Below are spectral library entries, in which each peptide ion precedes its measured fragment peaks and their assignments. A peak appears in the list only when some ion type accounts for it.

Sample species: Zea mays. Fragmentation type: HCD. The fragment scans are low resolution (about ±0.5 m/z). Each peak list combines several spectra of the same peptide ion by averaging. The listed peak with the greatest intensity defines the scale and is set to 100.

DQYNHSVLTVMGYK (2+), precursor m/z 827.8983
147.10,32% (y1+)
227.13,16% (b2-NH3+)
244.13,73% (b2+)
367.21,38% (y3+)
498.29,34% (y4+)
521.30,14% (b4+)
597.38,14% (y5+)
630.36,17% (a5+)
658.37,14% (b5+)
698.49,22% (y6+)
699.45,13% (y6+ M+1)
706.63,26% (y12++)
728.45,13% (b6-NH3+)
745.42,25% (b6+)
770.55,16% (y13++)
811.60,27% (y7+)
844.38,16% (b7+)
893.53,100% (y8-NH3+)
894.51,25% (y8-NH3+ M+1)
910.61,17% (y8+)
957.56,16% (b8+)
997.61,38% (y9+)
998.69,16% (y9+ M+1)
1040.58,23% (b9-H2O+)
1134.67,27% (y10+)
Probability: 99%